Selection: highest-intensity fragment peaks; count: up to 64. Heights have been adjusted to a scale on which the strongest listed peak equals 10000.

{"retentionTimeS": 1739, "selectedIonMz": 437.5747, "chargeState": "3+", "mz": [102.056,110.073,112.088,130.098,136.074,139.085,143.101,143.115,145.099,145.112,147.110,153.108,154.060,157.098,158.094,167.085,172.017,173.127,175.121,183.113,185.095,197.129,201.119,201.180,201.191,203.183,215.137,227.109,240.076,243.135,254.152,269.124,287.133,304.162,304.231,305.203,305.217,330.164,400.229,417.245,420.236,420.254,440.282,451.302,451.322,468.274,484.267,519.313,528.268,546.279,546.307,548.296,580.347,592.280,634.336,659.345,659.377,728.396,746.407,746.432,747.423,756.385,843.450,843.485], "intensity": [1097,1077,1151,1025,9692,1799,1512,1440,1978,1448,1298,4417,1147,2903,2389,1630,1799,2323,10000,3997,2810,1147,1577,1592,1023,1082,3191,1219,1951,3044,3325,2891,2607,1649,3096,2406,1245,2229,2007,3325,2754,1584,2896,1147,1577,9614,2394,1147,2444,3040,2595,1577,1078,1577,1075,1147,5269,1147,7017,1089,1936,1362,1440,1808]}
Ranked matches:
* [+304.2054]-YPSLELER (99%)
Chemical formula: C52[13C]7H95N14[15N]O18
Precursor error: -12.3 ppm
Intensity explained: 48%
Bonds covered: 7 of 7
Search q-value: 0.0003
From protein: Heterochromatin protein 1-binding protein 3 (HP1BP3, A0ABI8A7Z1)
Protein's organism: Felis catus
Stretches of unproven order: none
Marked peaks: 175.121 [y_1] | 304.162 [y_2] | 417.245 [y_3] | 546.279 [y_4] | 659.377 [y_5] | 746.407 [y_6] | 843.450 [y_7] | 468.274 [b_1] | 158.094 [y_1-NH3] | 287.133 [y_2-NH3] | 528.268 [y_4-H2O] | 728.396 [y_6-H2O] | 747.423 [b_4-H2O] | 440.282 [a_1] | 215.137 [int. LE-CO] | 243.135 [int. LE] | 330.164 [int. SLE] | 102.056 [imm. E] | 112.088 [imm. R-NH3] | 136.074 [imm. Y]

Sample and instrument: The sample originates from Felis catus. Cats were orally infected with Toxoplasma gondii PRU cysts or given PBS, and six organs were harvested on day 7 post-infection. iTRAQ 8-plex proteomics compared infected and control cats in each organ. The digestion used trypsin. The experiment used TripleTOF 5600 as its mass spectrometer.